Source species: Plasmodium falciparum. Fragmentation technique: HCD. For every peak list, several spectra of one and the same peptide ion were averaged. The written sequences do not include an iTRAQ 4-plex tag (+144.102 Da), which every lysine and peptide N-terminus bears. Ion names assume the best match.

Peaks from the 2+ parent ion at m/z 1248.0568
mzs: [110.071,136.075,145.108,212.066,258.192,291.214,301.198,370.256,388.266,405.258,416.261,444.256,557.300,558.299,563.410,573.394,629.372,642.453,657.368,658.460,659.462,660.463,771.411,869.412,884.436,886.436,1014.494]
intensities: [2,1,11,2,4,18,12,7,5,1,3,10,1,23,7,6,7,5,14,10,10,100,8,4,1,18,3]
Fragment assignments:
291.21 y1
563.41 y2
660.46 y3
258.19 b1
444.26 b3
558.30 b4
657.37 b5
771.41 b6
886.44 b7
1014.49 b9
642.45 y3-H2O
869.41 b7-NH3
416.26 a3
629.37 a5
370.26 int(PK)
145.11 tag ion
Peptide call: LGENVNDGAS(+79.97)ENS(+79.97)EDPKK
Posterior probability: 99%
Could also be: -
Modifications: phosphorylation on S10 and phosphorylation on S13
Monoisotopic mass: 2494.0991 Da
Explained intensity: 83%
Cleavages seen: 10 of 17
Stretches of unproven order: G2-E3, G8-A9, S10-D15